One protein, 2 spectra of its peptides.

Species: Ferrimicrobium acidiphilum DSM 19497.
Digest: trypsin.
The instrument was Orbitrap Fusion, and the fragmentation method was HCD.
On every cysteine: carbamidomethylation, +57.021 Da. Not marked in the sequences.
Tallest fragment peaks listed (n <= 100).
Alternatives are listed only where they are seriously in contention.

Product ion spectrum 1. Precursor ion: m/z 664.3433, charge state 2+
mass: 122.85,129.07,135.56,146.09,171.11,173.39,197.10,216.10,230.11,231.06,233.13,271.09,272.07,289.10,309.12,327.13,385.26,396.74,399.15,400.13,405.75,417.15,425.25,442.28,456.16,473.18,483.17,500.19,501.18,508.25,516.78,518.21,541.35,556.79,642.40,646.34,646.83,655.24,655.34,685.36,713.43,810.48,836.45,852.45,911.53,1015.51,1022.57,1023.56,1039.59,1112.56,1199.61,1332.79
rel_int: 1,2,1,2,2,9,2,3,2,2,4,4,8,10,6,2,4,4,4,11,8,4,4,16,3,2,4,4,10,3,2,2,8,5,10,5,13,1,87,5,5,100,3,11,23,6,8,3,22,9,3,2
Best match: QCQTPATVGPIR, 0.99
Assignments:
y8	810.48
precursor-18^2+	655.34
y9	911.53
y10	1039.59
y4	442.28
b3-17	400.13
y6	642.40
b4-17	501.18
b2	289.10
y8^2+	405.75
b2-17	272.07
y10-17	1022.57
y5	541.35
y7	713.43
b2-18	271.09
y4-17	425.25
y8-18^2+	396.74
b3-18	399.15
b4-18	500.19
y3	385.26
b3	417.15
y11	1199.61
b4	518.21
internal-QT	230.11

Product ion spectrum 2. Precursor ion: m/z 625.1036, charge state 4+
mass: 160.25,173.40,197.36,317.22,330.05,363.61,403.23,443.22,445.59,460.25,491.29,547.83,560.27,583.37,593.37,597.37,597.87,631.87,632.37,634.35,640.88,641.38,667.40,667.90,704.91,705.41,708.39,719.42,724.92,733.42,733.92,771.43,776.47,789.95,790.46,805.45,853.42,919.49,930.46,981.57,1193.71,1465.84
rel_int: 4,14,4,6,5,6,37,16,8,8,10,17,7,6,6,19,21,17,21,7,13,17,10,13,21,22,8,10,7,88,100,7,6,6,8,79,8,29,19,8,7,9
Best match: VVHQLGHPILVSAGGINPDIYAVK, 0.99
Assignments:
b15^2+ iso1	733.92
b15^2+	733.42
y7	805.45
y7^2+	403.23
y8	919.49
b14^2+ iso1	705.41
b11^2+ iso1	597.87
b12-17^2+	632.37
b14^2+	704.91
b11^2+	597.37
b12^2+ iso1	641.38
b12-18^2+	631.87
b10^2+	547.83
b12^2+	640.88
b13-17^2+	667.90
b13-18^2+	667.40
b9^2+	491.29
b15	1465.84
y8^2+	460.25
y6	708.39
b9	981.57
b7	771.43
b11	1193.71
internal-PDIYA	560.27
b16^2+	789.95
y5	593.37
y3	317.22

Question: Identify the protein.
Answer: Putative lipoprotein YerB (yerB, A0A0D8FX20).

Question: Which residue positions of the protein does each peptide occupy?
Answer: QCQTPATVGPIR (135-146), VVHQLGHPILVSAGGINPDIYAVK (155-178).

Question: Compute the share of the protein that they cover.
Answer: 36 of 376 residues (10%).